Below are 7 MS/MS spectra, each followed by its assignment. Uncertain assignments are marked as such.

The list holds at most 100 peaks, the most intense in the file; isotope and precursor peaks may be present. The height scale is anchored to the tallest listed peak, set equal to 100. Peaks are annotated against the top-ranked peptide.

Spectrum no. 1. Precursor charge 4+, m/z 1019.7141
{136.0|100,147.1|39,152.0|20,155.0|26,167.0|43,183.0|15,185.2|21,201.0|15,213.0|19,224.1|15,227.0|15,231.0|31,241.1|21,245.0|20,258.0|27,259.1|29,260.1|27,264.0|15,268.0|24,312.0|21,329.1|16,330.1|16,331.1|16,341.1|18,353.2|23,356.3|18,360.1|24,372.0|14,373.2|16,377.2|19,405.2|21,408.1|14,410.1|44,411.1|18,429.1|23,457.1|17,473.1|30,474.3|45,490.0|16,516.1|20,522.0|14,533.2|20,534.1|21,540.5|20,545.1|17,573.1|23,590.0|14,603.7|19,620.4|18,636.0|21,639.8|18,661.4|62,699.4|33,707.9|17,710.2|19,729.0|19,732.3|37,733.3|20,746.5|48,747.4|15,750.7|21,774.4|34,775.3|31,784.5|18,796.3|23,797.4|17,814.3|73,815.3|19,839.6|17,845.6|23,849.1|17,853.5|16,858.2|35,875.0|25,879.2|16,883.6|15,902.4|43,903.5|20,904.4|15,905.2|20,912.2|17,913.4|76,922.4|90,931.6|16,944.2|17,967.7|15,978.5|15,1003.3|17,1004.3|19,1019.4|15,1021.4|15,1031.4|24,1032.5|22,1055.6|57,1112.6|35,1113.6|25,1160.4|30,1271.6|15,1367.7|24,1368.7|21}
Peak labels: no ion series assigned
Top candidate: unidentified
Observed mass: 4074.827 Da

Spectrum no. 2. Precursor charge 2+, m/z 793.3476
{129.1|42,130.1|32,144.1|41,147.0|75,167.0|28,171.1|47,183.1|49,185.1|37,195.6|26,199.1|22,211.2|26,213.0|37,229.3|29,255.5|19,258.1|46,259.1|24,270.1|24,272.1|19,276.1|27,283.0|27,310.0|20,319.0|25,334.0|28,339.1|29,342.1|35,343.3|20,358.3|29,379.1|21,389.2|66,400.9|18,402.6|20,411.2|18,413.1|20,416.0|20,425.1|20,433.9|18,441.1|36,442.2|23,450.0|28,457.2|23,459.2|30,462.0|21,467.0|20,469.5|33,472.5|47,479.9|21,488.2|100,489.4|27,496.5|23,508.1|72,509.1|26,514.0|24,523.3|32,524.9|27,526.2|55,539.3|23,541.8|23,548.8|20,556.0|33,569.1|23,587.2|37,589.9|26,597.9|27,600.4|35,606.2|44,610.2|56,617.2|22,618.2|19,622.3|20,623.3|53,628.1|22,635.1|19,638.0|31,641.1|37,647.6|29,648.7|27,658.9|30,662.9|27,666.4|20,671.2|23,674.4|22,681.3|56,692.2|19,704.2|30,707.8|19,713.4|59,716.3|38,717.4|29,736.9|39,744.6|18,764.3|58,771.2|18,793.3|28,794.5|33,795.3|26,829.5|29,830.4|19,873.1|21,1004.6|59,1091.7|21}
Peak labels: 129.1 = y1-H2O; 147.0 = y1; 276.1 = y2; 389.2 = y3; 488.2 = y4; 489.4 = y4+i; 523.3 = y9²⁺; 587.2 = y5; 716.3 = y6; 829.5 = y7; 830.4 = y7+i
Top candidate: EES[Phospho]DTDLEVVLEK
Certainty: likely
Could also be: EESDT[Phospho]DLEVVLEK - long shot
Too few site-determining ions to place the modification firmly.
Observed mass: 1584.681 Da

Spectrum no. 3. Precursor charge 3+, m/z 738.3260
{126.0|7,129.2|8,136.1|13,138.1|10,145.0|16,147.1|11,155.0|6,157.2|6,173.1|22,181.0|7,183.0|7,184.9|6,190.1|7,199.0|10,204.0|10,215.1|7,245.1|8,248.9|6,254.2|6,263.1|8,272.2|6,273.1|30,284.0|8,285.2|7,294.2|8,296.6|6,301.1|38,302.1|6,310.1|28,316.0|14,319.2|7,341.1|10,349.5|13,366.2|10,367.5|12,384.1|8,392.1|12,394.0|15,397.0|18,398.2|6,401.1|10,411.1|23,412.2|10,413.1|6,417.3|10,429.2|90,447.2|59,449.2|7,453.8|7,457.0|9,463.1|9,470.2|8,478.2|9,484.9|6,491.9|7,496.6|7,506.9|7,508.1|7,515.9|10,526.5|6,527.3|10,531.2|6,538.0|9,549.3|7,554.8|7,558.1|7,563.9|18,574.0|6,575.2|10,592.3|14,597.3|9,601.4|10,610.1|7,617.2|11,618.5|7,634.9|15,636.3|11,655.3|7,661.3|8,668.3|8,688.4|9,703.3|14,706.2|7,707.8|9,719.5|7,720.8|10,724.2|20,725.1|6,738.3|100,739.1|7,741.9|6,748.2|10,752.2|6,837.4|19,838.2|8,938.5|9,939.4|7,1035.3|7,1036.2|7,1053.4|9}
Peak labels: no ion series assigned
Top candidate: none found
Observed mass: 2211.956 Da

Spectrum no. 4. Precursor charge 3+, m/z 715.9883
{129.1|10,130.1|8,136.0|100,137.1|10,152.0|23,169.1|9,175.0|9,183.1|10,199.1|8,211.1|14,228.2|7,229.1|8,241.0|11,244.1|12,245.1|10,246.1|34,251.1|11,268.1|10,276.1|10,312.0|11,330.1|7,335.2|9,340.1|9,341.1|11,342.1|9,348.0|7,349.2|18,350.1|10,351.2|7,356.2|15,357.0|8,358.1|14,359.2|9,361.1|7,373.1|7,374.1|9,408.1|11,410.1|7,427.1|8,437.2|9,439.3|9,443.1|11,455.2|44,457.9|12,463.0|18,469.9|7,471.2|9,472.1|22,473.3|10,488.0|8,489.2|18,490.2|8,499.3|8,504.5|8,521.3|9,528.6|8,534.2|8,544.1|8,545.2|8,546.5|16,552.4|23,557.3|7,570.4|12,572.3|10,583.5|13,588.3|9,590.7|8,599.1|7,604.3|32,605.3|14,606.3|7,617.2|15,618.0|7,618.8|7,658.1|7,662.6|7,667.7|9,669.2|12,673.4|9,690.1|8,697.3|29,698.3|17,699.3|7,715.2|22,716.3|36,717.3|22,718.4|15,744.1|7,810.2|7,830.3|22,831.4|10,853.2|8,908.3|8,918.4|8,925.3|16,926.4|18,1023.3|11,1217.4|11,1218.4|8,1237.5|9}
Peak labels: 129.1 = a1; 136.0 = imm Y; 175.0 = y1; 211.1 = b2-NH3; 246.1 = y2; 361.1 = y3; 471.2 = y4-H2O; 472.1 = b4; 489.2 = y4; 490.2 = y4+i; 604.3 = y5; 605.3 = y5+i; 658.1 = b11²⁺; 697.3 = b7-H3PO4; 698.3 = b7-H3PO4+i; 830.3 = y7; 831.4 = y7+i; 908.3 = b8; 1023.3 = b9; 1237.5 = y10
Top candidate: RAEDGS[Phospho]VIDYELIDQDAR isolated at M+1
Certainty: near certain
PTMs: phosphorylation on S6
Matched intensity: 31%
Observed mass: 2144.943 Da (M+1 peak)

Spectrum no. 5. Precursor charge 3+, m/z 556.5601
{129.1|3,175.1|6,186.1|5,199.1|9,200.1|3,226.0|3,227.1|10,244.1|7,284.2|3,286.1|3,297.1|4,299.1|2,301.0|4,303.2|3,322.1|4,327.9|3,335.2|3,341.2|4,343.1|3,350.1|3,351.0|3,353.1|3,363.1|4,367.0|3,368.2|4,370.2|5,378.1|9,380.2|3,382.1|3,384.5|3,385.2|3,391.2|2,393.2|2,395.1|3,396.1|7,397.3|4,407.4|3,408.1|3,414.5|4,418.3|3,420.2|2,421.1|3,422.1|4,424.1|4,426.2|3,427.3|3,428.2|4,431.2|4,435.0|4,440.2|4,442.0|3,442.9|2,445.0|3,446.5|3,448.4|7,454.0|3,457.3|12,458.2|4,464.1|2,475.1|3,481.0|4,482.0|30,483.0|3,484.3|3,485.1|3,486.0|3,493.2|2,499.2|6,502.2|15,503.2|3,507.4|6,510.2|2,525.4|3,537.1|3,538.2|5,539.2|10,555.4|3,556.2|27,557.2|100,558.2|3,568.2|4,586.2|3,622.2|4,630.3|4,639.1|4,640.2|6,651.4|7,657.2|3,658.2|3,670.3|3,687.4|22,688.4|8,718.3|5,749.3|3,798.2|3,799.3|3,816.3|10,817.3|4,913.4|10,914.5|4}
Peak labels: 175.1 = y1; 226.0 = b2-H2O; 244.1 = b2; 286.1 = y2-NH3; 299.1 = b5²⁺; 301.0 = b3; 303.2 = y2; 378.1 = b7²⁺ or b8-H3PO4²⁺; 431.2 = y3; 457.3 = y8²⁺; 502.2 = y4; 503.2 = y4+i; 586.2 = b6-H3PO4; 630.3 = y5; 657.2 = b7-H3PO4; 670.3 = y6-NH3; 687.4 = y6; 688.4 = y6+i; 816.3 = y7; 817.3 = y7+i; 913.4 = y8; 914.5 = y8+i
Top candidate: NEGS[Phospho]ESAPEGQAQQR
Certainty: likely
Could also be: NEGSES[Phospho]APEGQAQQR - long shot
Too few site-determining ions to place the modification firmly.
Observed mass: 1666.658 Da

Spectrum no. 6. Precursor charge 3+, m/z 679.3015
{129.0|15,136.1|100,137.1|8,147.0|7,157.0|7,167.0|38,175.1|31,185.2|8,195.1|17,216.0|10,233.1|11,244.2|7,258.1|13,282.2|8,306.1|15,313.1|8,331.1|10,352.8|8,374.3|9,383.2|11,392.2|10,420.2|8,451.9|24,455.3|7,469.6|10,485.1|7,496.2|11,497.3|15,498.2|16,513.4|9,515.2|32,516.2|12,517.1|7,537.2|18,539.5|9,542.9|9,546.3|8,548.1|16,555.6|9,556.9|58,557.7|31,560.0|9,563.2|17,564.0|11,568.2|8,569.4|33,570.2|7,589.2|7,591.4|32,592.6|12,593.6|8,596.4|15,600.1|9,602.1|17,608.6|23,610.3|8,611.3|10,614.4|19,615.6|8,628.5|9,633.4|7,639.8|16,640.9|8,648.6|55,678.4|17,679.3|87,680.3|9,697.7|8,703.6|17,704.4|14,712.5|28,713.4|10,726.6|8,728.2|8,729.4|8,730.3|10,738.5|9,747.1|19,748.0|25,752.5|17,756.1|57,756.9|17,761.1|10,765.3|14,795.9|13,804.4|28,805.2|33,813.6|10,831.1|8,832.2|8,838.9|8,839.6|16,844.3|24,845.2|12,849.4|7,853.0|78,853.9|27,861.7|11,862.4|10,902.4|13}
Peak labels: 136.1 = imm Y; 175.1 = y1; 233.1 = b2-H3PO4; 331.1 = y2 or b2; 515.2 = y4 or b4; 556.9 = y9²⁺; 569.4 = y14³⁺ or b14³⁺; 591.4 = y10-H3PO4²⁺; 610.3 = y5-H2O; 628.5 = y5; 648.6 = y11-H3PO4²⁺; 712.5 = b12-H3PO4²⁺ or y12-H3PO4²⁺; 756.1 = y13-H3PO4²⁺; 765.3 = y6; 805.2 = y13²⁺; 853.0 = b14²⁺ or y14²⁺; 902.4 = y7
Top candidate: YS[Phospho]PSQNS[Phospho]PIHHIPSRR
Certainty: very likely
PTMs: phosphorylation on S2 and phosphorylation on S7
Precursor error: +0.0 ppm
Matched intensity: 35%
Observed mass: 2034.883 Da

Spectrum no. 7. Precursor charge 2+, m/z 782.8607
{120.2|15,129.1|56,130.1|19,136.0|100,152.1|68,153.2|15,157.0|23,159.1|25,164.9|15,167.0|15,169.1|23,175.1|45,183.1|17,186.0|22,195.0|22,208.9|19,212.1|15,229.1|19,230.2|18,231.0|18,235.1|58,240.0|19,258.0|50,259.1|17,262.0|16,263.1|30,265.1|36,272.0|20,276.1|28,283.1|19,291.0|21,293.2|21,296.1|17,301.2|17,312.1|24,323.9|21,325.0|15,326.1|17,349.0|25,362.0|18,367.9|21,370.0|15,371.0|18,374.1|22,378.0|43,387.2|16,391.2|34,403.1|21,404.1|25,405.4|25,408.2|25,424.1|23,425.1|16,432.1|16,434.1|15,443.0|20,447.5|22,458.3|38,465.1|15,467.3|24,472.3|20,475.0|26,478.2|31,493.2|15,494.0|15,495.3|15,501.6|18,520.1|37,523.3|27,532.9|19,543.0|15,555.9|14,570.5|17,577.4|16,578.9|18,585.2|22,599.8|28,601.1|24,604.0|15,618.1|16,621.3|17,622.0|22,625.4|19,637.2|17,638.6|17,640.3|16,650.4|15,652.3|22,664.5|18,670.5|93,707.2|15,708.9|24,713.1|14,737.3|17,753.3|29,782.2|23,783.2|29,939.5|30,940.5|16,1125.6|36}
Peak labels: 129.1 = a2; 157.0 = b2; 159.1 = imm W; 175.1 = y1; 186.0 = a3; 458.3 = y4; 670.5 = y6; 939.5 = y8-H3PO4; 940.5 = y8-H3PO4+i; 1125.6 = y10-H3PO4
Top candidate: GVGQADWT[Phospho]PDLGLR
Certainty: near certain
PTMs: phosphorylation on T8
Precursor error: -0.9 ppm
Matched intensity: 16%
Observed mass: 1563.707 Da

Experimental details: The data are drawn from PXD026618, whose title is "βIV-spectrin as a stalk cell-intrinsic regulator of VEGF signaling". The origin of the sample is Mus musculus. Instrument | Orbitrap Fusion Lumos. The fragment scans are low resolution (about ±0.5 m/z).